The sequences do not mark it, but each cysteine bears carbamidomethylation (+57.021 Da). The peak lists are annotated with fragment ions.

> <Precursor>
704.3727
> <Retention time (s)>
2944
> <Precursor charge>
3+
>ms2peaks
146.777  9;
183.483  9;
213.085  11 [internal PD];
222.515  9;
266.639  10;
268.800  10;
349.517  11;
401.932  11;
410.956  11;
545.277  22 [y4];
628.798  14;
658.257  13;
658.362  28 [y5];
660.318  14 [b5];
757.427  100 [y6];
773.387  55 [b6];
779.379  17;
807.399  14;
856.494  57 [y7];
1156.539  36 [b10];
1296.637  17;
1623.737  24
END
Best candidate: NRPYELPDGNVVVIQNQR
Certainty: 0.90
Calculated mass: 2110.0919 Da
Error: +2.0 ppm
Bonds covered: 7 of 17
Termini: one end was not made by the enzyme
Residues the ladder does not order: N1-E5, P7-N10, Q15-R18

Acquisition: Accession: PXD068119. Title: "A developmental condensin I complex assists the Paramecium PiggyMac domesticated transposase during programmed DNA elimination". The origin of the sample is Paramecium tetraurelia. Proximity-labelled proteins separated in gel; plugs destained, reduced (DTT), alkylated (IAA), trypsin digested, ZipTip desalted; nano-LC C18 98-min gradient on Q Exactive Plus, positive mode, Top20 HCD DDA. Protein digestion was performed with trypsin.